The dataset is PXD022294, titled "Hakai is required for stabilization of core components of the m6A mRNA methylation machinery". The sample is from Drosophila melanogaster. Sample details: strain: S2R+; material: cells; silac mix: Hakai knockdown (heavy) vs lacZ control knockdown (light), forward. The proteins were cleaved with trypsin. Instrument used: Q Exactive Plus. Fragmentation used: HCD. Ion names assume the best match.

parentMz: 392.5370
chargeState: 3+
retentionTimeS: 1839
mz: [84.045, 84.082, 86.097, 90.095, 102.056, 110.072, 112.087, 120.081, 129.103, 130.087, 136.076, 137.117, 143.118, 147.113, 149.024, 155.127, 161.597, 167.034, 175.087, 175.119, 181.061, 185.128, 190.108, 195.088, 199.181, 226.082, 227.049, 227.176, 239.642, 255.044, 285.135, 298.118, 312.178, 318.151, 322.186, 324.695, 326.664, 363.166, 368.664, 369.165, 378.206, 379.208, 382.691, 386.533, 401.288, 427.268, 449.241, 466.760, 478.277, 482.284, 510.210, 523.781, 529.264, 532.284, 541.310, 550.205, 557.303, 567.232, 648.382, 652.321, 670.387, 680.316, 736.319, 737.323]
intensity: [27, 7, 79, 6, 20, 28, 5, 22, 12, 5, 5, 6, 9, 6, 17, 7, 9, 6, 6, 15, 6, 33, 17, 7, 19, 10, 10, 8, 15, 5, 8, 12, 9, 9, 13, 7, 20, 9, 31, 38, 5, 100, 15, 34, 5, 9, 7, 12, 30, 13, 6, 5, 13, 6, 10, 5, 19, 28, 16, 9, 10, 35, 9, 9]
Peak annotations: 379.208: y3 | 86.097: Imm-L/I | 680.316: b6-H2O | 386.533: precursor-H2O^3 | 185.128: y1 | 478.277: y4 | 110.072: Imm-H | 567.232: b5-H2O | 84.045: Imm-E-H2O | 120.081: Imm-F | 102.056: a1 | 190.108: y3^2 | 648.382: y6 | 239.642: y4^2 | 322.186: y2 | 466.760: y8^2 | 226.082: b2-H2O | 161.597: y2^2 | 363.166: a3 | 285.135: int FH | 324.695: y6^2 | 195.088: int HG | 510.210: b4-H2O | 523.781: y9^2
Ranking: {"ENFHGLVGHR(+10.01)": "99%"}
Formula: C45[13C]6H76N14[15N]4O14 | Precursor error: +1.8 ppm | Intensity explained: 58% | Backbone bonds with an ion: 7 of 9 | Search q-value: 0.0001 | Neutral mass: 1174.589 Da | Order taken from the database: F3-H4, G5-L6